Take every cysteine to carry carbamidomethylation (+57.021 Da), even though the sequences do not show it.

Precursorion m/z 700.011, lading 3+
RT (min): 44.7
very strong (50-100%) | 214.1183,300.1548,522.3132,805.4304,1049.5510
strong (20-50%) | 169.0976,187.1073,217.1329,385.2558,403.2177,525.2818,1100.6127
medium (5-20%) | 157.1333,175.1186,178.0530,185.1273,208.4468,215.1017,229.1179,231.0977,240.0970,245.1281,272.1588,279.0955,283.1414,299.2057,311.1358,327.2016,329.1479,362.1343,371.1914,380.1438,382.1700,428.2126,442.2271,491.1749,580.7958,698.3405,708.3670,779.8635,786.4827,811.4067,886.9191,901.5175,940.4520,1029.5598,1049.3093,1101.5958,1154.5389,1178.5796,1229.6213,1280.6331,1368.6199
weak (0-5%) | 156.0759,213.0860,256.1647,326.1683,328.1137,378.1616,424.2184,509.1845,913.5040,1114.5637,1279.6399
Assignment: AAALDVYDTEPFPADHPLR 0.99
Monoisotopic mass: 2097.0167 Da; Share of listed intensity explained: 71%; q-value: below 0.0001; Organism: Amycolatopsis mediterranei; Measured neutral mass: 2097.011 Da; Order not shown by the fragments: V6-D8, T9-E10, P11-F12, P13-D15, P17-L18
Explained peaks:
* 175.1186 = y1
* 385.2558 = y3
* 522.3132 = y4
* 805.4304 = y7
* 403.2177 = y7²⁺
* 1049.5510 = y9
* 525.2818 = y9²⁺
* 1279.6399 = y11
* 214.1183 = b3
* 327.2016 = b4
* 442.2271 = b5
* 580.7958 = y10-H2O²⁺
* 424.2184 = b5-H2O
* 299.2057 = a4
* 157.1333 = AL-CO internal
* 169.0976 = PA internal
* 185.1273 = AL internal
* 187.1073 = DV-CO internal
* 213.0860 = TE-H2O internal
* 215.1017 = DV internal
* 217.1329 = PF-CO internal
* 229.1179 = LD internal
* 231.0977 = TE internal
* 245.1281 = PF internal
* 256.1647 = AAL internal
* 279.0955 = YD internal
* 300.1548 = ALD internal
* 362.1343 = YDT-H2O internal
* 371.1914 = AALD internal
* 380.1438 = YDT internal
* 509.1845 = YDTE internal
* 1280.6331 = y11 iso1

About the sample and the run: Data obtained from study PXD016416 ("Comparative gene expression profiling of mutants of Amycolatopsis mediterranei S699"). Taxonomy: Amycolatopsis mediterranei S699. Experimental condition: material: cells. The proteins had been digested by trypsin. Instrument for these spectra: Q Exactive.